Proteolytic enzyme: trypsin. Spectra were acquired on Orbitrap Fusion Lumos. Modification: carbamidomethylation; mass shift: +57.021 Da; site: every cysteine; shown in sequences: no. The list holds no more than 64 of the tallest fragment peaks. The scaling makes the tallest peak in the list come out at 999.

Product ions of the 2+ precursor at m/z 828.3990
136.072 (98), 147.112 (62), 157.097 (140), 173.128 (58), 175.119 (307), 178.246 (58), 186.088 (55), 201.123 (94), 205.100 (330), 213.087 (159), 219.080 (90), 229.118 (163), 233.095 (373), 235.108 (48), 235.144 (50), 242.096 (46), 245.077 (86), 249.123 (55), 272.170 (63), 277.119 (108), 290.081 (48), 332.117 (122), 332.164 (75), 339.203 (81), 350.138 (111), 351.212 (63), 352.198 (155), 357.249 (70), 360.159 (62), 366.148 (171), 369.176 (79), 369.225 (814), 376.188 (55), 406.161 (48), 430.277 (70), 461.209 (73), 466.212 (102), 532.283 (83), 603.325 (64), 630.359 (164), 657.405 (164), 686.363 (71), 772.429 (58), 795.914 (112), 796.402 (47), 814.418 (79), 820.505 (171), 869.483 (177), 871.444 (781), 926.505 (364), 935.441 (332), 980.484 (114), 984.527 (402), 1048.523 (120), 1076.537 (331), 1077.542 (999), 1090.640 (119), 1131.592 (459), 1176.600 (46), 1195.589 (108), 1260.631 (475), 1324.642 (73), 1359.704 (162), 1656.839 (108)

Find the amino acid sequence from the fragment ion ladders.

The 2+ precursor at m/z 828.3990 corresponds to a neutral mass of 1654.783 Da.

The y series is read from the C-terminus and starts from water plus a proton (19.018):
y1 175.119: +156.101 = R
y2 272.170: +97.051 = P
y3 369.225: +97.055 = P
y4 532.283: +163.058 = Y
y5 603.325: +71.042 = A
y ion 935.441: +332.116 = a gap (residues unknown)
y ion 1048.523: +113.082 = L/I
y ion 1195.589: +147.066 = F
y ion 1324.642: +129.053 = E
From the last y ion to the intact peptide (MH+): 331.15 = a gap (residues unknown)

The b ladder begins at 1.007 (a proton) and is read from the N-terminus:
b2 233.095: +232.088 = maybe M + T; order not shown
b3 332.164: +99.069 = V
b4 461.209: +129.045 = E

Partial sequence: [232.088 Da]VEFL[332.116 Da]AYPPR. Any L could be I.

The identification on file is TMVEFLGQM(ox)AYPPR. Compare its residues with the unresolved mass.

TM accounts for the 232.088 gap (calc. 232.088).
GQM(ox) accounts for the 332.116 gap (calc. 332.115).
Calculated mass 1654.785 Da; observed 1654.783 Da.

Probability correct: 99%
Matched peaks: y1+ at 175.119 | y2+ at 272.170 | y3+ at 369.225 | y4+ at 532.283 | y5+ at 603.325 | y8+ at 935.441 | y9+ at 1048.523 | y10+ at 1195.589 | y11+ at 1324.642 | b2+ at 233.095 | b3+ at 332.164 | b4+ at 461.209 | y3-H2O+ at 351.212 | y3-NH3+ at 352.198 | y6-CH4SO+ at 686.363 | y7-CH4SO+ at 814.418 | y8-CH4SO+ at 871.444 | y9-CH4SO+ at 984.527 | y10-CH4SO+ at 1131.592 | y11-CH4SO+ at 1260.631 | y12-CH4SO+ at 1359.704 | a2+ at 205.100 | parent-CH4SO++ at 796.402 | internal MVE at 360.159 | internal VEF at 376.188